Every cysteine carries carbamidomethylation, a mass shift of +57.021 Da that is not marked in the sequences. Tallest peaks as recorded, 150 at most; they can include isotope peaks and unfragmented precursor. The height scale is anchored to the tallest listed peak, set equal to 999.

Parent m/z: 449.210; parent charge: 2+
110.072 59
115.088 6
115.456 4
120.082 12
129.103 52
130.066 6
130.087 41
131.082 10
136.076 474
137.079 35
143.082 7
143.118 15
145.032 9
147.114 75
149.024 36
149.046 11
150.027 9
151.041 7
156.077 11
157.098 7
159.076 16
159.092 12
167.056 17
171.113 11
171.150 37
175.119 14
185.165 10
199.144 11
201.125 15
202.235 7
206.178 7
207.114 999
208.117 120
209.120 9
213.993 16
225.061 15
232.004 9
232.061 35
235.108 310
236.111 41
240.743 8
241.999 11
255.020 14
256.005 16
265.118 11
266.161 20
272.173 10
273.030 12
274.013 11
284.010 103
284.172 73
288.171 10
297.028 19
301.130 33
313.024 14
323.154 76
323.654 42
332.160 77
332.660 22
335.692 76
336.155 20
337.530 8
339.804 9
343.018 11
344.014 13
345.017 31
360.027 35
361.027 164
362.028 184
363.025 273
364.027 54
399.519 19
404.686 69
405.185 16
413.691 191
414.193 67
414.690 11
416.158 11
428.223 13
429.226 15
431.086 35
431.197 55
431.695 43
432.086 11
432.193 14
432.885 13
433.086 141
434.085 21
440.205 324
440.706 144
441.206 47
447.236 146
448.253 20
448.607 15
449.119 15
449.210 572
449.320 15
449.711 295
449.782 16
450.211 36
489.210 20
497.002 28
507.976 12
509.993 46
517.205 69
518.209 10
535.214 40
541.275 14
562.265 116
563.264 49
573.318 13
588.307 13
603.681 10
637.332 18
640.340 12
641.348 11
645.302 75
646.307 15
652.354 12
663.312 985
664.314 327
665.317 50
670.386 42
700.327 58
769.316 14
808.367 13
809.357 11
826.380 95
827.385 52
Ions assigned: 147.114 -> y1 | 284.172 -> y2 | 447.236 -> y3 | 562.265 -> y4 | 663.312 -> y5 | 332.160 -> y5++ | 826.380 -> y6 | 413.691 -> y6++ | 235.108 -> b2 | 336.155 -> b3 | 129.103 -> y1-H2O | 130.087 -> y1-NH3 | 266.161 -> y2-H2O | 429.226 -> y3-H2O | 645.302 -> y5-H2O | 323.154 -> y5-H2O++ | 808.367 -> y6-H2O | 404.686 -> y6-H2O++ | 207.114 -> a2 | 440.205 -> precursor-H2O++ | 449.210 -> precursor++ | 265.118 -> internal-YT | 301.130 -> internal-YH | 416.158 -> internal-DYH | 517.205 -> internal-TDYH | 110.072 -> imm. H | 136.076 -> imm. Y | 137.079 -> imm. Y isotope | 208.117 -> a2 isotope | 209.120 -> a2 2nd isotope | 236.111 -> b2 isotope | 323.654 -> y5-H2O++ isotope | 332.660 -> y5++ isotope | 405.185 -> y6-H2O++ isotope | 414.193 -> y6++ isotope | 440.706 -> precursor-H2O++ isotope | 441.206 -> precursor-H2O++ 2nd isotope | 449.711 -> precursor++ isotope | 450.211 -> precursor++ 2nd isotope | 518.209 -> internal-TDYH isotope | 563.264 -> y4 isotope | 646.307 -> y5-H2O isotope | 664.314 -> y5 isotope | 665.317 -> y5 2nd isotope | 827.385 -> y6 isotope
Best match: AYTDYHK (confidence 0.99)
Mods: none; Elemental formula: C41H56N10O13; Bonds covered: 6 of 6; Protein match: 2-hydroxyacyl-CoA lyase 2 (ILVBL, A1L0T0); Residues: 571-577

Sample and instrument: Biological source: Homo sapiens. MS/MS fragmentation: HCD.